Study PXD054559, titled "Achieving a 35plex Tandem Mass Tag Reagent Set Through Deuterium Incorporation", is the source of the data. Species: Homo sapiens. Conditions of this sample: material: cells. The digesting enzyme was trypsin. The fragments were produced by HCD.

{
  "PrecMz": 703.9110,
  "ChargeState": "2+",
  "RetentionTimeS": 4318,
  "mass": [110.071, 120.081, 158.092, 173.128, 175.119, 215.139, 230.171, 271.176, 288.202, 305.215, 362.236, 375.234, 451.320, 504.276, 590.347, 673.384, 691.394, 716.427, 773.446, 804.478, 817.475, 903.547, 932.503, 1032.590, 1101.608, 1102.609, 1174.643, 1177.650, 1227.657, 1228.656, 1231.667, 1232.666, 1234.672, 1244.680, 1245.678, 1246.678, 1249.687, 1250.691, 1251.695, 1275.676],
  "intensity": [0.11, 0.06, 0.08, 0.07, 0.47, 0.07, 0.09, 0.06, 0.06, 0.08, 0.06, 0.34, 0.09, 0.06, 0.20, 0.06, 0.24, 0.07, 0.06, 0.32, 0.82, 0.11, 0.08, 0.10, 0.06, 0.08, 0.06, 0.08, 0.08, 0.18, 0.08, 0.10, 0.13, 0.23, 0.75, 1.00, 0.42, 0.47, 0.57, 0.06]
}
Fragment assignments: 817.475 -> y(7), 175.119 -> y(1), 375.234 -> y(3), 804.478 -> b(5), 691.394 -> b(4), 590.347 -> b(3), 903.547 -> b(6), 1032.590 -> b(7), 158.092 -> y(1)-17, 305.215 -> tag ion, 932.503 -> y(8), 716.427 -> y(6), 288.202 -> y(2), 673.384 -> b(4)-18, 1101.608 -> b(8)-18, 362.236 -> b(1), 504.276 -> y(4), 271.176 -> y(2)-17
Proposed peptides:
* (+304.21)-GLDTLVESIR (0.99)
Modifications: a TMTpro tag on the N-terminus; Chemical formula: C55[13C]7H108N14[15N]2O20; Calculated monoisotopic mass: 1405.8101 Da; Cleavages seen: 9 of 9; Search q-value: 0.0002; Protein match: B-cell lymphoma/leukemia 10 (BCL10, O95999); Protein positions: 78-87; Taxon: Homo sapiens; Measured neutral mass: 1405.807 Da